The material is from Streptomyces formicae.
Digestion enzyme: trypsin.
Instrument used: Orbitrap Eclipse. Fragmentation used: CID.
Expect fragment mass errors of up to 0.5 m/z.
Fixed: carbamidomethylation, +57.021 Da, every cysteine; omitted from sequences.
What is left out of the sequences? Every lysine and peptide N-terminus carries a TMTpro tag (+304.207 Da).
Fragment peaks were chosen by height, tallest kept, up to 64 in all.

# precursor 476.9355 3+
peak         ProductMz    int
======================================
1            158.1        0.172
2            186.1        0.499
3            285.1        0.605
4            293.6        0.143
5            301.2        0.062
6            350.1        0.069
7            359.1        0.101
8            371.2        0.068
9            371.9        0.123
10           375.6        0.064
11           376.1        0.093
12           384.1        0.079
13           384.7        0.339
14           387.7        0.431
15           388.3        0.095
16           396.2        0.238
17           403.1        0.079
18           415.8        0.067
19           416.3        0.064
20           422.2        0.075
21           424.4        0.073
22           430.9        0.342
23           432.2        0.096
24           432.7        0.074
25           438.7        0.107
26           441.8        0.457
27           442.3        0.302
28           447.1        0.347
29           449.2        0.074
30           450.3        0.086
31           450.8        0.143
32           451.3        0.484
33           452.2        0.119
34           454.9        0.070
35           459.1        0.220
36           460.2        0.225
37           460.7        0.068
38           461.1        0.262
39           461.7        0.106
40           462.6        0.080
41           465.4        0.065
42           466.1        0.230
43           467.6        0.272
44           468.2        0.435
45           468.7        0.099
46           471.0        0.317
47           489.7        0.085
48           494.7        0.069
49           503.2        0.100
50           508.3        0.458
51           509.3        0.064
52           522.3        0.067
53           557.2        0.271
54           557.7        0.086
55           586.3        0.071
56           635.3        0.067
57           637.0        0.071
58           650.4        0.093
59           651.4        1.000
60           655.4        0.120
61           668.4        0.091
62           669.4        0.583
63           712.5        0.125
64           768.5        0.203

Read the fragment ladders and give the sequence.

The precursor at m/z 476.9355, charge 3+, has a neutral mass of 1427.785 Da.

y ladder, read from the C-terminal end, beginning with water plus a proton (19.018):
y1 451.3: +432.3 = K(+304.21)
y2 508.3: +57.0 = G
y3 655.4: +147.1 = F
y4 712.5: +57.1 = G
From: last y ion; to: whole peptide (MH+); difference: 716.3 = a gap (residues unknown)

In the b series, reading runs from the N-terminus and begins at a proton (1.007):
b1 442.3: +441.3 = H with the terminal +304.21
b3 586.3: +144.0 = a gap (could be G + S, in either order)

The complement of y 712.5 lies 131.0 from b 586.3: M

Putting the steps together: H[gap 144.0]MGFGK. This is not a full sequence.

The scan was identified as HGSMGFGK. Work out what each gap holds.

The gap of 144.0 is GS, calculated 144.053.
The whole peptide comes to 1427.784 Da, against 1427.785 measured.

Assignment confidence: secure
Fragment assignments: 451.3 -> y1, 508.3 -> y2, 655.4 -> y3, 712.5 -> y4, 422.2 -> y5^2, 466.1 -> y6^2, 442.3 -> b1, 586.3 -> b3, 293.6 -> b3^2, 359.1 -> b4^2, 387.7 -> b5^2, 461.1 -> b6^2, 489.7 -> b7^2, 471.0 -> parent-18^3, 452.2 -> y1 13C, 509.3 -> y2 13C